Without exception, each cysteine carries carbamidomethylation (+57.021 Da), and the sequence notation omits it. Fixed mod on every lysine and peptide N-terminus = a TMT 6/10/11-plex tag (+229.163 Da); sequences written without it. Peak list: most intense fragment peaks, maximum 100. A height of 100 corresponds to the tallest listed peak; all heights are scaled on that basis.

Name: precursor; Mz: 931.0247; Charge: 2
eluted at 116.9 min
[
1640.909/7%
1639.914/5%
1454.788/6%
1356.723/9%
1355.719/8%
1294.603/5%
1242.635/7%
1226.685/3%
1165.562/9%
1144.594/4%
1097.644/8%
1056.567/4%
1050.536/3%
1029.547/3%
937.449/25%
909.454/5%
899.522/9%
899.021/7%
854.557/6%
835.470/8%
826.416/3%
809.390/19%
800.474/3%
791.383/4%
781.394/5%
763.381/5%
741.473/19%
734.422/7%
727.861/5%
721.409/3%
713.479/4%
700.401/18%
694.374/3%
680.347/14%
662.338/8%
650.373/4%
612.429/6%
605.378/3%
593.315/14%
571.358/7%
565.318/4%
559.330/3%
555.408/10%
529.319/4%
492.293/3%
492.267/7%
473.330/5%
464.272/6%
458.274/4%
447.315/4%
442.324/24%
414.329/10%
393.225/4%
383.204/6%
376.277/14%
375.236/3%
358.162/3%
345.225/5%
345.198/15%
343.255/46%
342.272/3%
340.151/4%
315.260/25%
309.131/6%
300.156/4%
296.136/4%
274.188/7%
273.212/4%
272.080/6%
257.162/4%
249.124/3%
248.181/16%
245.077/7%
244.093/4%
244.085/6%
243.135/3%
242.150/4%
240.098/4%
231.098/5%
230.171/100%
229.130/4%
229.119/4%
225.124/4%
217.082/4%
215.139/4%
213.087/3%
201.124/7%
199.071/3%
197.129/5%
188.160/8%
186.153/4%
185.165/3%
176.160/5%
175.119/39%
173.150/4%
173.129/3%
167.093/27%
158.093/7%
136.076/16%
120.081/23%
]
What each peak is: 175.119 (y1 +R); 274.188 (y2 +V); 375.236 (y3 +T); 343.255 (b1 +L); 442.324 (b2 +V); 555.408 (b3 +L); 612.429 (b4 +G); 741.473 (b5 +E); 854.557 (b6 +L); 1097.644 (b8 +QD); 1226.685 (b9 +E); 158.093 (y1-17); 257.162 (y2-17); 458.274 (y4-64); 571.358 (y5-64); 700.401 (y6-64); 1056.567 (y9-64); 1242.635 (y11-64); 1355.719 (y12-64); 1454.788 (y13-64); 315.260 (a1); 414.329 (a2); 713.479 (a5); 899.021 (precursor-64^2+); 300.156 (LGE internal); 340.151 (DEL-18 internal); 358.162 (DEL internal); 230.171 (tag ion); 899.522 (precursor-64^2+ iso1); 1356.723 (y12-64 iso1)
ID: LVLGELQDELM(ox)TVR
Probability: 99%
Molecular formula: C78[13C]4H142N19[15N]O26S
Mass error: +6.4 ppm
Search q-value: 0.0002
Species: Mus musculus
Neutral mass: 1860.035 Da
Order taken from the database: Q7-D8, L10-M11

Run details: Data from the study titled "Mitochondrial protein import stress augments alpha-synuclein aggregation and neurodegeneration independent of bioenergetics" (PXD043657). Sample species: Mus musculus. Conditions of this sample: material: spinal cord, Triton X-100 insoluble fraction; extract: 0.5% Triton X-100 insoluble fraction. Digested with trypsin. MS used: Orbitrap Fusion Lumos.